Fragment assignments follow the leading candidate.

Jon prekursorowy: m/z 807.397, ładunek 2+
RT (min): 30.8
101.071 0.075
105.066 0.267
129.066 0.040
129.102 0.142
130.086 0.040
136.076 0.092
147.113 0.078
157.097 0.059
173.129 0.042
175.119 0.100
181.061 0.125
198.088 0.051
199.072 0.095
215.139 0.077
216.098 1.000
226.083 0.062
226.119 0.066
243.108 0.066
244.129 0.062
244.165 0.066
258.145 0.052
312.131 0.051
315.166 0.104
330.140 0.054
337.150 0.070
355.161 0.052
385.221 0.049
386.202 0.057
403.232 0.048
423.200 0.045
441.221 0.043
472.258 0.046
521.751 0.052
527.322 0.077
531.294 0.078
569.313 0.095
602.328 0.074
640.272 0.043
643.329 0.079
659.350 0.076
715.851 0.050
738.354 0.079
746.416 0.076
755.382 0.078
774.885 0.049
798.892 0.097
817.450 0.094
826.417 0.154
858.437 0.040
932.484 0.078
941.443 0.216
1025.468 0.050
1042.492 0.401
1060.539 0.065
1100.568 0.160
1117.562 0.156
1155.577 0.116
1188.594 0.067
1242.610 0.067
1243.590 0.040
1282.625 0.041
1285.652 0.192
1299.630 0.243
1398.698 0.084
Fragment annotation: 147.113 = y1 +K; 403.232 = y3 +QQ; 531.294 = y4 +Q; 602.328 = y5 +A; 755.382 = y6 +H[Oxidation]; 826.417 = y7 +A; 941.443 = y8 +D; 1042.492 = y9 +T; 521.751 = y9++; 1155.577 = y10 +L; 1242.610 = y11 +S; 1299.630 = y12 +G; 1398.698 = y13 +V; 216.098 = b2 +SQ; 315.166 = b3 +V; 129.102 = y1-H2O; 130.086 = y1-NH3; 258.145 = y2-NH3; 385.221 = y3-H2O; 386.202 = y3-NH3; 738.354 = y6-NH3; 1025.468 = y9-NH3; 198.088 = b2-H2O; 199.072 = b2-NH3; 355.161 = b4-NH3; 798.892 = precursor-NH3++; 157.097 = internal VG; 215.139 = internal LT; 226.119 = internal VGS-H2O; 244.129 = internal VGS; 101.071 = immonium Q
Likeliest peptide: SQVGSLTDAH[Oxidation]AQQQK
How sure: favoured
Other contenders: none
Precursor neutral mass: 1612.779 Da

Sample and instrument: Organism: Drosophila melanogaster. Proteins were digested with trypsin. Spectra were acquired by HCD fragmentation; the instrument was Q Exactive.